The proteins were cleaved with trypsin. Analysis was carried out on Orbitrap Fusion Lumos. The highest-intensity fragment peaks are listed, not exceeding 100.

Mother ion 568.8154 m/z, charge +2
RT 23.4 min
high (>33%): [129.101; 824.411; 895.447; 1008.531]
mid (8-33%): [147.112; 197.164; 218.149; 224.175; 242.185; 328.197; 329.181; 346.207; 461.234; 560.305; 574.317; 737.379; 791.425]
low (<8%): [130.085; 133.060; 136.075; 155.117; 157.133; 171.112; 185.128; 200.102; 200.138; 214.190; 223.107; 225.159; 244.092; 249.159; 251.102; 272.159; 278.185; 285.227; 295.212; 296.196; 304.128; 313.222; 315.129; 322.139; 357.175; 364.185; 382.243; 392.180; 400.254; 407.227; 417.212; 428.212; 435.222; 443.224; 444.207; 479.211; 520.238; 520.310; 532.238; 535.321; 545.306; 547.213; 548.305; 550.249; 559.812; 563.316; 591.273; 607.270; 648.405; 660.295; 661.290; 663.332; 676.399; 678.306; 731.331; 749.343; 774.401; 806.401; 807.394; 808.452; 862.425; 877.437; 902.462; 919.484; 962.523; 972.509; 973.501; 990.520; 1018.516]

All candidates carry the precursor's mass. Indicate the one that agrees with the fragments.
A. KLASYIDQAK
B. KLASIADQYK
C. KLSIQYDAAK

KLASYIDQAK (A). Matching the b and y ions to the spectrum gives 17 for A, 9 for B and 7 for C.

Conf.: 99%
Marked peaks: 147.112 -> y1, 218.149 -> y2, 346.207 -> y3, 461.234 -> y4, 574.317 -> y5, 737.379 -> y6, 824.411 -> y7, 895.447 -> y8, 1008.531 -> y9, 242.185 -> b2, 313.222 -> b3, 400.254 -> b4, 563.316 -> b5, 676.399 -> b6, 791.425 -> b7, 919.484 -> b8, 990.520 -> b9, 129.101 -> y1-H2O, 130.085 -> y1-NH3, 200.138 -> y2-H2O, 328.197 -> y3-H2O, 329.181 -> y3-NH3, 443.224 -> y4-H2O, 444.207 -> y4-NH3, 806.401 -> y7-H2O, 877.437 -> y8-H2O, 224.175 -> b2-H2O, 225.159 -> b2-NH3, 295.212 -> b3-H2O, 296.196 -> b3-NH3, 382.243 -> b4-H2O, 545.306 -> b5-H2O, 774.401 -> b7-NH3, 902.462 -> b8-NH3, 972.509 -> b9-H2O, 973.501 -> b9-NH3, 214.190 -> a2, 285.227 -> a3, 535.321 -> a5, 648.405 -> a6, 962.523 -> a9, 559.812 -> prec-H2O²⁺, 560.305 -> prec-NH3²⁺, 157.133 -> LA-CO internal, 185.128 -> LA internal, 200.102 -> QA internal, 223.107 -> SY-CO internal, 244.092 -> DQ internal, 251.102 -> SY internal, 272.159 -> LAS internal, 304.128 -> ASY-H2O internal, 315.129 -> DQA internal, 322.139 -> ASY internal, 357.175 -> IDQ internal, 364.185 -> SYI internal, 392.180 -> YID internal, 428.212 -> IDQA internal, 435.222 -> LASY internal, 479.211 -> SYID internal, 520.238 -> YIDQ internal, 136.075 -> imm(Y)